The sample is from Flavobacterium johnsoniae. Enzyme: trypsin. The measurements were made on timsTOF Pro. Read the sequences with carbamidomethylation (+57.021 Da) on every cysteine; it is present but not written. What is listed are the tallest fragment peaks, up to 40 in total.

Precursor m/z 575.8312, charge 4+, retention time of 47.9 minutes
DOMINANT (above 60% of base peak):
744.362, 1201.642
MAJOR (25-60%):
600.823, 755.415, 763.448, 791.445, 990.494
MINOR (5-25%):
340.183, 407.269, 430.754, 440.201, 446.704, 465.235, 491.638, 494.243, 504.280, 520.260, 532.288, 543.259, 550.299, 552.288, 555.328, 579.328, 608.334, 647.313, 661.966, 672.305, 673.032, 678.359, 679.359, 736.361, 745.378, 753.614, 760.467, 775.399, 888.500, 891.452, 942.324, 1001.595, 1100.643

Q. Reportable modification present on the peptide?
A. None.

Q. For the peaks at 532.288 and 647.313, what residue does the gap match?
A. The match is aspartate (D): gap 115.025, residue mass 115.027.

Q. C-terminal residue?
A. It is arginine (R).

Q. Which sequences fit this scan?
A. LAIDHQIPIVPIVFPDNKDR, 0.90

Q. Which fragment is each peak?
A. 532.29 [y4]; 647.31 [y5]; 744.36 [y6]; 990.49 [y8]; 552.29 [y9^2]; 600.82 [y10^2]; 755.42 [y13^2]; 550.30 [b5]; 678.36 [b6]; 791.45 [b7]; 888.50 [b8]; 1001.60 [b9]; 1100.64 [b10]; 763.45 [a7]; 407.27 [internal PIVP]

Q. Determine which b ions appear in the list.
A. b5, b6, b7, b8, b9 and b10.